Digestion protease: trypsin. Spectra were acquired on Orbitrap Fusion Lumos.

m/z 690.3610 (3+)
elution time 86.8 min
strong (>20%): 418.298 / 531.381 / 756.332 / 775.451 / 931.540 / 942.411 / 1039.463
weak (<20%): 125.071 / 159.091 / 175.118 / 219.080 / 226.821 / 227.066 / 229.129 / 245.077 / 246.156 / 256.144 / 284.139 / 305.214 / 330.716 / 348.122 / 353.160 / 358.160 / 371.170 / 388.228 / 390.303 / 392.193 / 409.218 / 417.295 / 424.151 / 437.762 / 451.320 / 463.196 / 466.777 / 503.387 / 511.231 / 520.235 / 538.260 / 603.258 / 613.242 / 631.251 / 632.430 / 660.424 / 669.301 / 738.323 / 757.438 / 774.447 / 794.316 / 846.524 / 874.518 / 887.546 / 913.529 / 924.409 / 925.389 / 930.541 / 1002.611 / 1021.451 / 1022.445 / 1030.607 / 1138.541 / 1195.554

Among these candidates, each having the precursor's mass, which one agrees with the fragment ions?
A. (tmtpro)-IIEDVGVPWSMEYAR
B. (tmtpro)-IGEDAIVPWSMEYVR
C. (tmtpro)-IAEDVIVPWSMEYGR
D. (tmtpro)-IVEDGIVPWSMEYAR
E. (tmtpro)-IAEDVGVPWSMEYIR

Choice A, (tmtpro)-IIEDVGVPWSMEYAR.

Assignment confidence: confident
Ion assignments: 159.091 (immonium W) | 175.118 (y1+) | 219.080 (int SM) | 227.066 (int ED-H2O) | 229.129 (y2-NH3+) | 245.077 (int ED) | 246.156 (y2+) | 256.144 (int PW-CO) | 284.139 (int PW) | 305.214 (intact tag) | 348.122 (int SME) | 353.160 (int PWS-H2O) | 358.160 (int IED) | 371.170 (int PWS) | 390.303 (a1+) | 392.193 (y3-NH3+) | 409.218 (y3+) | 418.298 (b1+) | 424.151 (int MEY) | 463.196 (y7-NH3++) | 503.387 (a2+) | 511.231 (y8-H2O++) | 520.235 (y8++) | 531.381 (b2+) | 538.260 (y4+) | 631.251 (int PWSME) | 632.430 (a3+) | 660.424 (b3+) | 669.301 (y5+) | 738.323 (y6-H2O+) | 756.332 (y6+) | 757.438 (b4-H2O+) | 775.451 (b4+) | 794.316 (int PWSMEY) | 846.524 (a5+) | 874.518 (b5+) | 913.529 (b6-H2O+) | 924.409 (y7-H2O+) | 925.389 (y7-NH3+) | 931.540 (b6+) | 942.411 (y7+) | 1002.611 (a7+) | 1021.451 (y8-H2O+) | 1022.445 (y8-NH3+) | 1030.607 (b7+) | 1039.463 (y8+) | 1138.541 (y9+) | 1195.554 (y10+)